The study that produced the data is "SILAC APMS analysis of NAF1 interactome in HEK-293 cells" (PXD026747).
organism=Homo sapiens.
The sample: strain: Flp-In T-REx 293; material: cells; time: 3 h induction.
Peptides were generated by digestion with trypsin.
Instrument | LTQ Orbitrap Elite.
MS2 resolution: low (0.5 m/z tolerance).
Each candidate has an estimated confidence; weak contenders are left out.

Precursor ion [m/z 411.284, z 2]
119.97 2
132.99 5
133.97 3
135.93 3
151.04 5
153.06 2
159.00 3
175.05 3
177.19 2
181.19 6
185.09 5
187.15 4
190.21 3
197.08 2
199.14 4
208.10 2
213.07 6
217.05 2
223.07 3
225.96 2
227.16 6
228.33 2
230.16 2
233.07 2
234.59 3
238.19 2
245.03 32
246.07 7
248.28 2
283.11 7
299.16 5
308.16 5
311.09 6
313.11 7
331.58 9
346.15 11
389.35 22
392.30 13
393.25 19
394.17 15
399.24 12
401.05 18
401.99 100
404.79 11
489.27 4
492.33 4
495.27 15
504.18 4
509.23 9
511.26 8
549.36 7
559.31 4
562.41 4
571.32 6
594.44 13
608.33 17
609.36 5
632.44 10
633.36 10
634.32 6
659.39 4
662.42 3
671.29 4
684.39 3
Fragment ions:
151.04,y1 +K(+4)
185.09,b2 +AL
671.29,b6
132.99,y1-H2O
393.25,b4-NH3
509.23,b5 or y4
401.99,precursor-H2O^2
Peptide matches:
1. ALQPVR(+6)K(+4): fairly high, 90%
Modified residues: a heavy SILAC label on R6 and a SILAC label on K7
Molecular formula: C30[13C]6H62[2H]4N12O9
Theoretical neutral mass: 820.5528 Da
Intensity explained: 28%
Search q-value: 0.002
Source protein: Endogenous retrovirus group K member 8 Pol protein (ERVK-8, P63133)
Observed mass: 820.553 Da